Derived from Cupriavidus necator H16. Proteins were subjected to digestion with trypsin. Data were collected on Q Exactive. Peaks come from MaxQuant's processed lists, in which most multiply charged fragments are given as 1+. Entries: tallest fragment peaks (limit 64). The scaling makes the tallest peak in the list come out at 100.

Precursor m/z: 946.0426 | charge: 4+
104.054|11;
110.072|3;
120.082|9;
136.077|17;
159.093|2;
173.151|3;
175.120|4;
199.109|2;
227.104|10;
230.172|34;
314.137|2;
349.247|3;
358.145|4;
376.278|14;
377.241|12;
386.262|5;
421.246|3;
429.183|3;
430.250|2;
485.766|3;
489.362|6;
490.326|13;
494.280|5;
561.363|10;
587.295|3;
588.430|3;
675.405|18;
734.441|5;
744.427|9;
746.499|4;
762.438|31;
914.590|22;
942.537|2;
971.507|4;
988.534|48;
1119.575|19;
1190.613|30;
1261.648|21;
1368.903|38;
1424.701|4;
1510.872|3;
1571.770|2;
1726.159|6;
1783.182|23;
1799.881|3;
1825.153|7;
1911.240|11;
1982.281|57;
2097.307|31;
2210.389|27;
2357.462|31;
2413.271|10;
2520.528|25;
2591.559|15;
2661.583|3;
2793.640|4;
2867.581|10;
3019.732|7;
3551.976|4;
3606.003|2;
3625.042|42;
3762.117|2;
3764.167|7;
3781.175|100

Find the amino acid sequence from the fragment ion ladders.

Neutral mass 3780.141 Da (precursor m/z 946.0426, 4+).

Stepping through the y ions from the C-terminus, beginning from water plus a proton (19.018):
y1 376.278: +357.260 = K(+229.16)
y2 489.362: +113.084 = L/I
y3 588.430: +99.068 = V
y5 746.499: +158.069 = possibly A + S, or G + T
y7 914.590: +168.091 = possibly A + P
y9 1368.903: +454.313 = possibly K(+229.16) + P
y10 1726.159: +357.256 = K(+229.16)
y11 1783.182: +57.023 = G
y12 1911.240: +128.058 = Q
y13 1982.281: +71.041 = A
y14 2097.307: +115.026 = D
y15 2210.389: +113.082 = L/I
y16 2357.462: +147.073 = F
y17 2520.528: +163.066 = Y
y18 2591.559: +71.031 = A
y20 2793.640: +202.081 = possibly A + M, or T + T
y22 3019.732: +226.092 = possibly E + P
Gap from the last y ion to MH+: 761.42 = an unread stretch

b series (read from the N-terminus; start 1.007, a proton):
b1 377.241: +376.234 = F with the terminal +229.16
b2 490.326: +113.085 = L/I
b3 561.363: +71.037 = A
b4 675.405: +114.042 = N
b5 762.438: +87.033 = S
b7 988.534: +226.096 = possibly E + P
b8 1119.575: +131.041 = M
b9 1190.613: +71.038 = A
b10 1261.648: +71.035 = A
b11 1424.701: +163.053 = Y
b12 1571.770: +147.069 = F
b14 1799.881: +228.111 = possibly D + L/I, or E + V, or M + P
b? 2413.271: +613.390 = an unread stretch
b? 2867.581: +454.310 = possibly K(+229.16) + P

These singly charged ions give only part of the sequence: (+229.16)-FLANS[226.096]MAAYFLDAQGK(+229.16)[454.310][168.091][158.069]VLK(+229.16). Any L could be I.

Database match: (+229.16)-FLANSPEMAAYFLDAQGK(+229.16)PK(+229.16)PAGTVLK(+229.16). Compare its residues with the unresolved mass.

226.096 = PE (calculated 226.095)
454.310 = PK(+229.16) (calculated 454.311)
168.091 = PA (calculated 168.090)
158.069 = GT (calculated 158.069)
Calculated mass 3780.146 Da; observed 3780.141 Da.

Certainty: confident, 99%
Peak assignments:
- y1+, 376.278
- y2+, 489.362
- y3+, 588.430
- y5+, 746.499
- y7+, 914.590
- y9+, 1368.903
- y10+, 1726.159
- y11+, 1783.182
- y12+, 1911.240
- y13+, 1982.281
- y14+, 2097.307
- y15+, 2210.389
- y16+, 2357.462
- y17+, 2520.528
- y18+, 2591.559
- y20+, 2793.640
- y22+, 3019.732
- b1+, 377.241
- b2+, 490.326
- b3+, 561.363
- b4+, 675.405
- b5+, 762.438
- b7+, 988.534
- b8+, 1119.575
- b9+, 1190.613
- b10+, 1261.648
- b11+, 1424.701
- b12+, 1571.770
- b14+, 1799.881
- b18+, 2413.271
- b20+, 2867.581
- b5-H2O+, 744.427
- b7-NH3+, 971.507
- a1+, 349.247
- a5+, 734.441
- precursor+, 3781.175
- internal PE-CO, 199.109
- internal PE, 227.104
- internal SPE, 314.137
- internal PEM, 358.145
- internal PEMA, 429.183
- imm. M, 104.054
- imm. F, 120.082
- imm. Y, 136.077
- tag ion, 230.172